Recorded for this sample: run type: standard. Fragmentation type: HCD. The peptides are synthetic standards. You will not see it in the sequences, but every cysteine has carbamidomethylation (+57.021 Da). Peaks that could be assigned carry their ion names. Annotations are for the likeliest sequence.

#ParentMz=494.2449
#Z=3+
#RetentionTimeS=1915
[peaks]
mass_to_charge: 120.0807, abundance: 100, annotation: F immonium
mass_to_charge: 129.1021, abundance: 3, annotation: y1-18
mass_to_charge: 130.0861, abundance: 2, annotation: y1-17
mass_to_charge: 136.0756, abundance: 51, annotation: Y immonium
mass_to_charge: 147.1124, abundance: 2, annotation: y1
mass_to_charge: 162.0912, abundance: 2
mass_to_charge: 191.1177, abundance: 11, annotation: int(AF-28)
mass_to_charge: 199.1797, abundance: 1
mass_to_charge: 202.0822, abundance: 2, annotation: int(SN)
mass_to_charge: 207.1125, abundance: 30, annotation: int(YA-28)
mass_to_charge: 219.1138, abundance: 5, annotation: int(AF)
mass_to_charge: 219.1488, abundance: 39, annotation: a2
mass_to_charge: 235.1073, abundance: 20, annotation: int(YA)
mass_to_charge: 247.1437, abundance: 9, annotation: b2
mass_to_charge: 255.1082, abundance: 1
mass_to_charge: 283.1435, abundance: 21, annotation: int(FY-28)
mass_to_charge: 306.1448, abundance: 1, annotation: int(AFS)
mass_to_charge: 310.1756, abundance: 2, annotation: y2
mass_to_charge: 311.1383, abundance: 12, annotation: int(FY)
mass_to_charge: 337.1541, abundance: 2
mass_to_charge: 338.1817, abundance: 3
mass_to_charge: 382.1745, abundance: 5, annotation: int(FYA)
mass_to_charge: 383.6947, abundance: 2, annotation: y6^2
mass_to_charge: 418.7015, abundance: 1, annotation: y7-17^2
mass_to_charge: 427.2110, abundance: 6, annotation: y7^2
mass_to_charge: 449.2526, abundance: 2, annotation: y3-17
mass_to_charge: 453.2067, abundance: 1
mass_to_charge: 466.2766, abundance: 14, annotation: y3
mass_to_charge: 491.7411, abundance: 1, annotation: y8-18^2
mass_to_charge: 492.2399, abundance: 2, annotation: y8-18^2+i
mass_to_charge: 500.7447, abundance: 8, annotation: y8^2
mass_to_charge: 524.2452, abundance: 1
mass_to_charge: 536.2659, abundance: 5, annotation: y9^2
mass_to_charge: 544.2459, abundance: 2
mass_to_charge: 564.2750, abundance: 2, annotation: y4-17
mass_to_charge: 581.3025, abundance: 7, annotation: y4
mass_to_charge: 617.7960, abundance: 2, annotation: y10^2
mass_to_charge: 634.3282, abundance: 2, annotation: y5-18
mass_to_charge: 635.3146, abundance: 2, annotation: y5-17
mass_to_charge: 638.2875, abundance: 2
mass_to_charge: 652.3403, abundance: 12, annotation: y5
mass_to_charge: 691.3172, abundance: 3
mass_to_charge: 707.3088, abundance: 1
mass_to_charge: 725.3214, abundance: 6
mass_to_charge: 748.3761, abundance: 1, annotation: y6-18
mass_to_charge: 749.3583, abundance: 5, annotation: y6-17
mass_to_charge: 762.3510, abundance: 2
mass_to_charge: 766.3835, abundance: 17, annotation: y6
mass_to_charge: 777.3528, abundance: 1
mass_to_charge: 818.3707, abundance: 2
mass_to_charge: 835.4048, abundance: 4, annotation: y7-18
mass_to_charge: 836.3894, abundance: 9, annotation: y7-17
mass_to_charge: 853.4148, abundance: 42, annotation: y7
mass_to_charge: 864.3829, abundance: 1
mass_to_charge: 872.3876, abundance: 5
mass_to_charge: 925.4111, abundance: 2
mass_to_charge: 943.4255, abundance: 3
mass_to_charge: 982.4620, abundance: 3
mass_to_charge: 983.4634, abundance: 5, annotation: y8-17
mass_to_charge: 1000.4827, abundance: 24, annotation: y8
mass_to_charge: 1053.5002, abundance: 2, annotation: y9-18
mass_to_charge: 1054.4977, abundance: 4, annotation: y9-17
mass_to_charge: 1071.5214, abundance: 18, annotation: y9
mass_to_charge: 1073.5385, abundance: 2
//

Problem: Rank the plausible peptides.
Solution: VFYAFSNADRYK - 99%

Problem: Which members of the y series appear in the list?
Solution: y1, y2, y3, y4, y5, y6, y7, y8, y9 and y10.

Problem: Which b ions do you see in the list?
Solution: b2.